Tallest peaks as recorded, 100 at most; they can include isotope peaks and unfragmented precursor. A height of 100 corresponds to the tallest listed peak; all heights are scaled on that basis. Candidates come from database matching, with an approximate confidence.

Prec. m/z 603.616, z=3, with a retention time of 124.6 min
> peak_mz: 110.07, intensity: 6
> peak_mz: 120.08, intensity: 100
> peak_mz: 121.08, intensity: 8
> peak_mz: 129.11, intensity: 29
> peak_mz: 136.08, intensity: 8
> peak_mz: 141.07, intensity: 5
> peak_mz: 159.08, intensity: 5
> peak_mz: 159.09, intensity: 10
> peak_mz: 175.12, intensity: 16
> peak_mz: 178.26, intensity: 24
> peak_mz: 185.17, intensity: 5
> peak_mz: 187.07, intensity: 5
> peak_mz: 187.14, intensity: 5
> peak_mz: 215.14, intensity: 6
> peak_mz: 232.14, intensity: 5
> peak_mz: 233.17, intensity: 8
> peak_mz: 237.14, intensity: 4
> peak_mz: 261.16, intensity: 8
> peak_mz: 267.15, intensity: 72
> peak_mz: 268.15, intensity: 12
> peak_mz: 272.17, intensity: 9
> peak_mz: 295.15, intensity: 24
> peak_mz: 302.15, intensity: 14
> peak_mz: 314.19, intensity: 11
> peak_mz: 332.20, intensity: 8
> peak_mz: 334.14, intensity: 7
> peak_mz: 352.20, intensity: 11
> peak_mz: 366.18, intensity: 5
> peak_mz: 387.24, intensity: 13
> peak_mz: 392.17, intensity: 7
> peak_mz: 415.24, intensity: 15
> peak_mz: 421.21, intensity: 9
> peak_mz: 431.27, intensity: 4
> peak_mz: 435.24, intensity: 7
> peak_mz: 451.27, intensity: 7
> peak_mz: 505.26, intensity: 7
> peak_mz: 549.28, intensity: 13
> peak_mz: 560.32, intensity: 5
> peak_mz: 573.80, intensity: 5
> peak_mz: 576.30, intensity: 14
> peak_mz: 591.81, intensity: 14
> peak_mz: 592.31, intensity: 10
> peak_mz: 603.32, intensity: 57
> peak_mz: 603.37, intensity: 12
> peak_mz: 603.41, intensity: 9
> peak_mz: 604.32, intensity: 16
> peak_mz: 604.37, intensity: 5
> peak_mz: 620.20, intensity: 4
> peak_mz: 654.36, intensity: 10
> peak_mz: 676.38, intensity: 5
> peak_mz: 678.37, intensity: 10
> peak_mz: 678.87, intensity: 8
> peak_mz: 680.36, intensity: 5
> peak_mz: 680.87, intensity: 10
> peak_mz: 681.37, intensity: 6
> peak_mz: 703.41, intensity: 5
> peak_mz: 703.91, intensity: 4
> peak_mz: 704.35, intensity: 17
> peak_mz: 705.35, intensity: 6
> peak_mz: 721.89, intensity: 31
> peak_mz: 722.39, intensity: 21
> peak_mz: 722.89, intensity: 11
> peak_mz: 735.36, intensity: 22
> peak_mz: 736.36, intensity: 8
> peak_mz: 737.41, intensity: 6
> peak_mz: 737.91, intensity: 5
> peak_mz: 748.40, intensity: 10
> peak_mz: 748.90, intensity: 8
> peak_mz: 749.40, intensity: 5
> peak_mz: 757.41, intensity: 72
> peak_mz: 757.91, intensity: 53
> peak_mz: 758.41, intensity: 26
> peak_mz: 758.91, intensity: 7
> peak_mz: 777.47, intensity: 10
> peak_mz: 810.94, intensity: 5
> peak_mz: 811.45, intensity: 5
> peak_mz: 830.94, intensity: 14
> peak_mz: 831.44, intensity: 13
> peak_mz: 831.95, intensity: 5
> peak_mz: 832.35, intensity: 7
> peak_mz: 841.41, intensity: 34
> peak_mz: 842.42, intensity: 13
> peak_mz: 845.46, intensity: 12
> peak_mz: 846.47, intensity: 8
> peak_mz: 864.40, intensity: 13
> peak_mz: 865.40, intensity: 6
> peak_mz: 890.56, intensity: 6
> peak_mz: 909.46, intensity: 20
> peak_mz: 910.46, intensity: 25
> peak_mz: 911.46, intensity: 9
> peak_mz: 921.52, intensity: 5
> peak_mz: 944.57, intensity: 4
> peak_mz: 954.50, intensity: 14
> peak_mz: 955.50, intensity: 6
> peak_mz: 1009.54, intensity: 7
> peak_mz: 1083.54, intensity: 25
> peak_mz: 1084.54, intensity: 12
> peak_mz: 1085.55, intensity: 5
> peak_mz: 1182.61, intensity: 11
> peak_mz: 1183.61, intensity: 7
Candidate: VLC(cam)EASGDIEWNYPR
Posterior probability: 0.90
PTMs: carbamidomethylation on C3
Elemental formula: C79H117N21O26S
Monoisotopic mass: 1807.8199 Da
Intensity explained: 9%
Bond coverage: 7 of 14
From protein: Ferredoxin-like protein (RHE_PD00227, Q79BF0)
Taxon: Rhizobium etli
Ions assigned: 735.36 y5+, 175.12 y1+, 549.28 y4+, 864.40 y6+, 159.09 immonium W, 272.17 y2+, 736.36 y5+ 13C, 136.08 immonium Y, 435.24 y3+, 832.35 b8+, 865.40 y6+ 13C, 185.17 a2+

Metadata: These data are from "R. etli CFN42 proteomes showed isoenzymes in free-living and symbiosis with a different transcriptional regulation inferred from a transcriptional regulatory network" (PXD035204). The origin of the sample is Rhizobium etli CFN 42. Recorded for this sample: strain: CFN42; material: bacteroids from root nodules; setting: symbiosis with Phaseolus vulgaris; time: 18 days post-inoculation. Peptides were generated by digestion with trypsin. Instrument: LTQ, HCD.